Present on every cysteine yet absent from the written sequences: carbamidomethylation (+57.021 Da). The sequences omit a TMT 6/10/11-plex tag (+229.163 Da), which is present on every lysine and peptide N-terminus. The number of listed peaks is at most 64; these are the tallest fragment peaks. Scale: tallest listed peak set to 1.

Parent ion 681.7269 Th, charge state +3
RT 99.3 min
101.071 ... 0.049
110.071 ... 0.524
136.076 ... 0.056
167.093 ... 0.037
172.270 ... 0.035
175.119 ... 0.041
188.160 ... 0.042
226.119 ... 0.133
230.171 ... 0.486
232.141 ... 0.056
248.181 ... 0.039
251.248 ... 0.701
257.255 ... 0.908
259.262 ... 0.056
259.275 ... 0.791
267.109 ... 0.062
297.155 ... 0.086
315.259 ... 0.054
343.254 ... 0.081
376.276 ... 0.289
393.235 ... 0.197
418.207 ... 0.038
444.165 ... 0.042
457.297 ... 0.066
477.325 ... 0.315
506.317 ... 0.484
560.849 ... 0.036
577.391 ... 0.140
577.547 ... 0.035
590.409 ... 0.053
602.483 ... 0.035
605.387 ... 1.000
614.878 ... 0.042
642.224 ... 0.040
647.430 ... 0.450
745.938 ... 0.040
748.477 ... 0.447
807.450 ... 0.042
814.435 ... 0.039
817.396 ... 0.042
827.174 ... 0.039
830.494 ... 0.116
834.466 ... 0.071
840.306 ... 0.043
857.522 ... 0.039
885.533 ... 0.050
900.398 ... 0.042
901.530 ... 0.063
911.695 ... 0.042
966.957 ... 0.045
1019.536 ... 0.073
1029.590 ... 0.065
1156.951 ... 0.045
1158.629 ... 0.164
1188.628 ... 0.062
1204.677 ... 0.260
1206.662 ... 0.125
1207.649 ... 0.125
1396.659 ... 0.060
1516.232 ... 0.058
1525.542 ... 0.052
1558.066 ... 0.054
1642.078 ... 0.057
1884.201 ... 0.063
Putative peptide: YLVPQAQEHTGITK, 0.99
Modified residues: only the fixed ones
Formula: C87[13C]8H153N21[15N]2O26
Monoisotopic mass: 2042.1566 Da
Error: +1.1 ppm
Source protein: endopeptidase La (MGAL_10B003575, A0A8B6GU80)
Location: 224-237
Protein's organism: Mytilus galloprovincialis
Neutral mass: 2042.159 Da
Order taken from the database: P4-Q5
Peaks accounted for: 605.387 is b3; 110.071 is H immonium; 230.171 is whole tag; 506.317 is b2; 647.430 is y4; 748.477 is y5; 477.325 is y2; 376.276 is y1; 393.235 is b1; 1158.629 is b8; 577.391 is a3; 226.119 is internal PQ; 830.494 is b5; 297.155 is internal PQA; 1029.590 is b7; 901.530 is b6; 267.109 is internal EH; 136.076 is Y immonium; 590.409 is y3; 885.533 is y6; 101.071 is Q immonium

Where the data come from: The sample was obtained from Mytilus galloprovincialis. Proteolysis: trypsin. Instrument | LTQ Orbitrap Elite.